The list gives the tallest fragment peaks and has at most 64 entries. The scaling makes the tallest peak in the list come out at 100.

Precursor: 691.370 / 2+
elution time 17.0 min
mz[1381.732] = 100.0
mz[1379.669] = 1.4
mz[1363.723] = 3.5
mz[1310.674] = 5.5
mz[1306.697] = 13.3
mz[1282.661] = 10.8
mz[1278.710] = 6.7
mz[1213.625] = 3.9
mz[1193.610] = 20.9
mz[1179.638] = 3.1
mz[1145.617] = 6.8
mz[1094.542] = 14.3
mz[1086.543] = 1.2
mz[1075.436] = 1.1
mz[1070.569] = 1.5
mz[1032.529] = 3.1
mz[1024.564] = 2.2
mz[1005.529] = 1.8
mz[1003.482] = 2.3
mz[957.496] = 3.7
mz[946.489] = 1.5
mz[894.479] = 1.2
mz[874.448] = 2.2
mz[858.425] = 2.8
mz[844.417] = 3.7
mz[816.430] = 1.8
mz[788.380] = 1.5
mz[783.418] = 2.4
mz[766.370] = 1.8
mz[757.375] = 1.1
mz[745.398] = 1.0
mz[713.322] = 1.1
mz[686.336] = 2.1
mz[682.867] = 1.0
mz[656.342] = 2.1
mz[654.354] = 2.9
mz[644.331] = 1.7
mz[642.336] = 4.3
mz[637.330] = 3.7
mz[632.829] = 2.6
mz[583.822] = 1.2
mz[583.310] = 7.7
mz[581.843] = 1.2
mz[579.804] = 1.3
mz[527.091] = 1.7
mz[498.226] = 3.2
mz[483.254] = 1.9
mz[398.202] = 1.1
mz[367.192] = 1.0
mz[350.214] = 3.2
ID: VHLSAEEKEAVLG (very high)
Modifications: none
Formula: C60H100N16O21
Monoisotopic mass: 1380.7249 Da
Explained intensity: 67%
Precursor neutral mass: 1380.725 Da
Termini: one end was not made by the enzyme
Order taken from the database: S4-A5, K8-A10
Marked peaks: 1381.732 is parent; 1193.610 is b11; 1094.542 is b10; 1306.697 is b12; 1282.661 is y12; 1145.617 is y11; 637.330 is b6; 350.214 is b3; 1032.529 is y10; 632.829 is y12-H2O++; 874.448 is y8; 766.370 is b7; 745.398 is y7

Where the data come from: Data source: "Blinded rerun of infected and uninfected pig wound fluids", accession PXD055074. Source organism: Sus scrofa domesticus. Sample details: material: wound fluid from dressing; time: 24 hours post infection (day 1); extract: endogenous peptides (30 kDa filtrate). Protein digestion was performed with trypsin. Run on timsTOF HT.